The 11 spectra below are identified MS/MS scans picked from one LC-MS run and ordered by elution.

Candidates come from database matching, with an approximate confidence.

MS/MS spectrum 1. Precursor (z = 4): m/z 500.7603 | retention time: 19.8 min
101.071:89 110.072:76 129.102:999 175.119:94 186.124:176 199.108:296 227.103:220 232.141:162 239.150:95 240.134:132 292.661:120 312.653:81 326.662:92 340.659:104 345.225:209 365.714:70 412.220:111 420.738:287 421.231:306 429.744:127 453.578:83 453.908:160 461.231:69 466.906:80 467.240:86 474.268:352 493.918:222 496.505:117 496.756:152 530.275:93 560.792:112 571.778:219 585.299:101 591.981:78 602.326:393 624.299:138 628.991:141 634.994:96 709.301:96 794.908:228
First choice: PEGKPDQKFDQKQELGR
Estimated confidence: 0.99
Assignments: 175.119 [y1]; 232.141 [y2]; 345.225 [y3]; 474.268 [y4]; 602.326 [y5]; 365.714 [y6(2+)]; 429.744 [y7(2+)]; 560.792 [y9(2+)]; 794.908 [y13(2+)]; 530.275 [y13(3+)]; 591.981 [y15(3+)]; 634.994 [y16(3+)]; 227.103 [b2]; 412.220 [b4]; 624.299 [b6]; 312.653 [b6(2+)]; 571.778 [b10(2+)]; 466.906 [b12(3+)]; 585.299 [y5-NH3]; 292.661 [y5-H2O(2+)]; 420.738 [y7-H2O(2+)]; 421.231 [y7-NH3(2+)]; 199.108 [a2]; 496.505 [parent-NH3(4+)]; 186.124 [internal GK]; 101.071 [Imm-Q]; 467.240 [b12(3+) 13C]; 496.756 [parent-NH3(4+) 13C]

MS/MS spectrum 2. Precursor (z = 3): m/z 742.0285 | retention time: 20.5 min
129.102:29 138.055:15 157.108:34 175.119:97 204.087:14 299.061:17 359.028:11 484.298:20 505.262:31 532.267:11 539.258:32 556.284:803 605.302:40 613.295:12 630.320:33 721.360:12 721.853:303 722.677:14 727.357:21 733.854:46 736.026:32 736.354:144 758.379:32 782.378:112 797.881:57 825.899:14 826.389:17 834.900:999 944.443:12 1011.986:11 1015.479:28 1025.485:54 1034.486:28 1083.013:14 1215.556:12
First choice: RGVGADPEARAEAGEQPGTAER
Estimated confidence: 0.90
Assignments: 175.119 [y1]; 630.320 [y6]; 758.379 [y7]; 944.443 [y9]; 1015.479 [y10]; 1215.556 [y12]; 721.853 [y14(2+)]; 834.900 [y16(2+)]; 1034.486 [y21(2+)]; 556.284 [b6]; 782.378 [b8]; 505.262 [b10(2+)]; 605.302 [b12(2+)]; 733.854 [b15(2+)]; 797.881 [b16(2+)]; 1025.485 [b21(2+)]; 157.108 [y1-H2O]; 613.295 [y6-NH3]; 825.899 [y16-H2O(2+)]; 826.389 [y16-NH3(2+)]; 539.258 [b6-NH3]; 532.267 [b11-NH3(2+)]; 736.026 [parent-H2O(3+)]; 736.354 [parent-NH3(3+)]

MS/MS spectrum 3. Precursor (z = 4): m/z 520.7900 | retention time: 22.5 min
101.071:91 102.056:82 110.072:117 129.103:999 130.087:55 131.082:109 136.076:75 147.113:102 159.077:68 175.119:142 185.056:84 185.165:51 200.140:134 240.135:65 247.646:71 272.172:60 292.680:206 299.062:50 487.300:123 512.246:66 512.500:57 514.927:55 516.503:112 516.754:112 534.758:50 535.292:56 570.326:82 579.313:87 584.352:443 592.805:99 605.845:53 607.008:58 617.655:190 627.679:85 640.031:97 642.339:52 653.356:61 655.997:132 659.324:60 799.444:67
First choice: AKAGELKVVN(+0.98)GAAASQPPSKR
Estimated confidence: 0.90
Assignments: 175.119 [y1]; 487.300 [y4]; 584.352 [y5]; 292.680 [y5(2+)]; 799.444 [y7]; 535.292 [y11(2+)]; 592.805 [y12(2+)]; 642.339 [y13(2+)]; 627.679 [y19(3+)]; 200.140 [b2]; 570.326 [b6]; 605.845 [b13(2+)]; 101.071 [Imm-Q]; 102.056 [Imm-E]

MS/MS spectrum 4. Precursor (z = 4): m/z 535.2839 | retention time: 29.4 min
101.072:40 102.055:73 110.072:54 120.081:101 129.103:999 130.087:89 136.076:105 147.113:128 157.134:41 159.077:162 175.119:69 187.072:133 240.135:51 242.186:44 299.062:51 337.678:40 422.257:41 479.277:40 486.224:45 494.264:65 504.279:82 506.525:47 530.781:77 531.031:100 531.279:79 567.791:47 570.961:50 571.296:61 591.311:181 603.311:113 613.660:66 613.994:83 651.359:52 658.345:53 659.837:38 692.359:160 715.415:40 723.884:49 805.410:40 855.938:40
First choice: DALKTEFKANAEKTSGSNVK
Estimated confidence: 0.99
Assignments: 147.113 [y1]; 504.279 [y5]; 591.311 [y6]; 692.359 [y7]; 567.791 [y11(2+)]; 603.311 [y12(2+)]; 494.264 [y14(3+)]; 855.938 [y16(2+)]; 570.961 [y16(3+)]; 613.660 [y17(3+)]; 651.359 [y18(3+)]; 506.525 [y19(4+)]; 187.072 [b2]; 658.345 [b6]; 805.410 [b7]; 659.837 [b12(2+)]; 723.884 [b13(2+)]; 129.103 [y1-H2O]; 130.087 [y1-NH3]; 337.678 [y7-H2O(2+)]; 159.077 [a2]; 530.781 [parent-H2O(4+)]; 531.031 [parent-NH3(4+)]; 242.186 [internal LK]; 102.055 [Imm-E]; 120.081 [Imm-F]; 531.279 [parent-NH3(4+) 13C]; 571.296 [y16(3+) 13C]; 613.994 [y17(3+) 13C]

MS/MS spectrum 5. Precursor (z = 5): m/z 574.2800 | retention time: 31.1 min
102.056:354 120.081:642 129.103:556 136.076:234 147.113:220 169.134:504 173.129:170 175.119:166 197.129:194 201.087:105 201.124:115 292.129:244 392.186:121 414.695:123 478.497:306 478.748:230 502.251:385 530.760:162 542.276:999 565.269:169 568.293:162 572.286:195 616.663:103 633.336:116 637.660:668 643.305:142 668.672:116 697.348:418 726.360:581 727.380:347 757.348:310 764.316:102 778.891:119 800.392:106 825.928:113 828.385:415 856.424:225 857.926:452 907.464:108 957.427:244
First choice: LREDENAEPVGTTYQKTDAAVEM(+15.99)KR
Estimated confidence: 0.90
Assignments: 175.119 [y1]; 778.891 [y13(2+)]; 857.926 [y15(2+)]; 572.286 [y15(3+)]; 907.464 [y16(2+)]; 637.660 [y17(3+)]; 643.305 [b5]; 757.348 [b6]; 828.385 [b7]; 414.695 [b7(2+)]; 957.427 [b8]; 825.928 [y15-CH4SO(2+)]; 800.392 [a7]; 102.056 [Imm-E]; 136.076 [Imm-Y]

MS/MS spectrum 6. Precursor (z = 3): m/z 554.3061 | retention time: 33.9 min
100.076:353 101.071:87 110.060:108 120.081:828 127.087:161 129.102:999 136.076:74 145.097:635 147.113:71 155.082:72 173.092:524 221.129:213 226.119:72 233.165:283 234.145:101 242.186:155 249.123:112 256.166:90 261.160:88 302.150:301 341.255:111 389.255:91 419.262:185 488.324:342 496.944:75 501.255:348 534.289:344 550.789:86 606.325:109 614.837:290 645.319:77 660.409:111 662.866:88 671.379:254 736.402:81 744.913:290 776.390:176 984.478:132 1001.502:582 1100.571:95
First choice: ATFIKVPQNQN(+0.98)GKSK
Estimated confidence: 0.99
Assignments: 147.113 [y1]; 234.145 [y2]; 419.262 [y4]; 534.289 [y5]; 776.390 [y7]; 1001.502 [y9]; 501.255 [y9(2+)]; 1100.571 [y10]; 550.789 [y10(2+)]; 614.837 [y11(2+)]; 671.379 [y12(2+)]; 744.913 [y13(2+)]; 496.944 [y13(3+)]; 173.092 [b2]; 660.409 [b6]; 129.102 [y1-H2O]; 645.319 [y6-NH3]; 984.478 [y9-NH3]; 606.325 [y11-NH3(2+)]; 662.866 [y12-NH3(2+)]; 736.402 [y13-NH3(2+)]; 155.082 [b2-H2O]; 302.150 [b3-H2O]; 145.097 [a2]; 221.129 [internal TF-CO]; 226.119 [internal PQ]; 233.165 [internal FI-CO]; 242.186 [internal IK]; 249.123 [internal TF]; 261.160 [internal FI]; 341.255 [internal IKV]; 389.255 [internal FIK]; 488.324 [internal FIKV]; 101.071 [Imm-Q]; 120.081 [Imm-F]

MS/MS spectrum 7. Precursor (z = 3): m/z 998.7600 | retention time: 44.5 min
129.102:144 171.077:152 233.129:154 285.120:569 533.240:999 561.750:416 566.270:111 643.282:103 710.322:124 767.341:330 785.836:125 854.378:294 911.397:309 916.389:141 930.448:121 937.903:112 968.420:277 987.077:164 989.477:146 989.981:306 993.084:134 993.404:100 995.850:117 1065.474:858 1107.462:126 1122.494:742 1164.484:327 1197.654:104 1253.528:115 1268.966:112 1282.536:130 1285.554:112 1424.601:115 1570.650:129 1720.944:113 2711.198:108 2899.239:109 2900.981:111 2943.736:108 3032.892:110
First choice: (+42.01)-SGNFGGSRNMGGPYGGGNYGPGGSGGSGGYGGR
Estimated confidence: 0.90
Assignments: 566.270 [y6]; 710.322 [y8]; 767.341 [y9]; 854.378 [y10]; 911.397 [y11]; 968.420 [y12]; 1065.474 [y13]; 533.240 [y13(2+)]; 1122.494 [y14]; 561.750 [y14(2+)]; 1285.554 [y15]; 643.282 [y15(2+)]; 1570.650 [y19]; 785.836 [y19(2+)]; 1107.462 [b11]; 1164.484 [b12]; 1424.601 [b14]; 993.084 [parent-NH3(3+)]

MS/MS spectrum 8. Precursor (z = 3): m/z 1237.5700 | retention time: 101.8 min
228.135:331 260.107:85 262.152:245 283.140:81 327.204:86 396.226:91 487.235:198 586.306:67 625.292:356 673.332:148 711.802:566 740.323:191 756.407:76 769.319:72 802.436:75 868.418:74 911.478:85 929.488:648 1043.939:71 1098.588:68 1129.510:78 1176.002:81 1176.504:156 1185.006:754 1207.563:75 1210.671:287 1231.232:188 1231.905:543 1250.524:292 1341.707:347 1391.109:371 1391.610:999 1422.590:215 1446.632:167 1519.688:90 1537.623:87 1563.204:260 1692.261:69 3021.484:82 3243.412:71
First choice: LNVC(+57.02)VSKQPAIMPGQSYGLEDGSC(+57.02)SYKDFSESR as its M+1 isotope
Estimated confidence: 0.90
Assignments: 262.152 [y2]; 625.292 [y5]; 740.323 [y6]; 868.418 [y7]; 1422.590 [y12]; 711.802 [y12(2+)]; 1537.623 [y13]; 769.319 [y13(2+)]; 1043.939 [y18(2+)]; 1185.006 [y21(2+)]; 1250.524 [y22(2+)]; 1391.109 [y25(2+)]; 1692.261 [y30(2+)]; 228.135 [b2]; 327.204 [b3]; 487.235 [b4]; 586.306 [b5]; 673.332 [b6]; 929.488 [b8]; 1210.671 [b11]; 1341.707 [b12]; 1176.002 [y21-H2O(2+)]; 1176.504 [y21-NH3(2+)]; 1446.632 [y26-NH3(2+)]; 911.478 [b8-H2O]; 1231.232 [parent-H2O(3+)]; 260.107 [internal VC(+57.02)]; 283.140 [internal PGQ]; 1391.610 [y25(2+) 13C]

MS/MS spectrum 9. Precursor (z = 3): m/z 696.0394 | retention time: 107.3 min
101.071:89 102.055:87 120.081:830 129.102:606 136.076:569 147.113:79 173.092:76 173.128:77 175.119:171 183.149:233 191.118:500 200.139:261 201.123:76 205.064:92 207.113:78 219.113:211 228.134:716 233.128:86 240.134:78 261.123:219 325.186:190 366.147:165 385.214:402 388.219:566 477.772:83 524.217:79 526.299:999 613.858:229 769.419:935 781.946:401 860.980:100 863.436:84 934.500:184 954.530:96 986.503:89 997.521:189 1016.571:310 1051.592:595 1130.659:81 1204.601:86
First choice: AFM(+15.99)GTPVQKLDLPGNLPGSK
Estimated confidence: 0.90
Assignments: 147.113 [y1]; 388.219 [y4]; 769.419 [y8]; 385.214 [y8(2+)]; 997.521 [y10]; 781.946 [y15(2+)]; 860.980 [y17(2+)]; 934.500 [y18(2+)]; 219.113 [b2]; 366.147 [b3]; 524.217 [b5]; 1204.601 [b11]; 129.102 [y1-H2O]; 191.118 [a2]; 200.139 [internal VQ-CO]; 205.064 [internal M(+15.99)G]; 228.134 [internal VQ]; 325.186 [internal PVQ]; 101.071 [Imm-Q]; 120.081 [Imm-F]

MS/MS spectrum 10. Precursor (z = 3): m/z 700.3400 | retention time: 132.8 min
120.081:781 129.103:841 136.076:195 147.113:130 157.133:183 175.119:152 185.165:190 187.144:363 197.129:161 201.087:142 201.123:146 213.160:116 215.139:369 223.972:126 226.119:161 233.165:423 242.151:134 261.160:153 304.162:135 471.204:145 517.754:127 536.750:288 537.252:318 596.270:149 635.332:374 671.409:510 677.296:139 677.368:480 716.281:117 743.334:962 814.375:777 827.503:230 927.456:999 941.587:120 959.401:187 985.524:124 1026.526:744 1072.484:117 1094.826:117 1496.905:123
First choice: EANMKC(+57.02)PQIVIAFYEER as its M+1 isotope
Estimated confidence: 0.90
Assignments: 175.119 [y1]; 304.162 [y2]; 596.270 [y4]; 743.334 [y5]; 814.375 [y6]; 927.456 [y7]; 1026.526 [y8]; 201.087 [b2]; 959.401 [b8]; 1072.484 [b9]; 536.750 [b9(2+)]; 716.281 [b6-H2O]; 471.204 [b8-H2O(2+)]; 185.165 [internal IV-CO]; 213.160 [internal IV]; 226.119 [internal PQ]; 242.151 [internal QI]; 120.081 [Imm-F]; 136.076 [Imm-Y]; 537.252 [b9(2+) 13C]

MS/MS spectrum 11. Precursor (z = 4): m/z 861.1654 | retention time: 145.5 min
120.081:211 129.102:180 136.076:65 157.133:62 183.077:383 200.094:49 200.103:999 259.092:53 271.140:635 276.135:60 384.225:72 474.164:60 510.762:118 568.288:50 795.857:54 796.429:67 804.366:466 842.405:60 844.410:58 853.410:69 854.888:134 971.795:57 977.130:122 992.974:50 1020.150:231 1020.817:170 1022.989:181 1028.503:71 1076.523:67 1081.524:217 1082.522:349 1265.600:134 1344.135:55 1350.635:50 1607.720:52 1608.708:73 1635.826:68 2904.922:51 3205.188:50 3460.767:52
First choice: AQALEELTGFRELFQTPC(+57.02)TDNPTTDEKTTK
Estimated confidence: 0.90
Assignments: 510.762 [y9(2+)]; 1350.635 [y12]; 1607.720 [y14]; 804.366 [y14(2+)]; 854.888 [y15(2+)]; 1344.135 [y23(2+)]; 977.130 [y25(3+)]; 1020.150 [y26(3+)]; 1081.524 [y28(3+)]; 200.103 [b2]; 271.140 [b3]; 384.225 [b4]; 129.102 [y1-H2O]; 795.857 [y14-NH3(2+)]; 183.077 [b2-NH3]; 259.092 [internal EE]; 276.135 [internal FQ]; 474.164 [internal PC(+57.02)TD]; 120.081 [Imm-F]

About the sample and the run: Sample species: Homo sapiens. Sample details: strain: K562; material: nuclear fraction; extract: total protein; method: nanoLC-MS/MS Q Exactive Plus, data-dependent. Protease: trypsin. The experiment used HCD for fragmentation.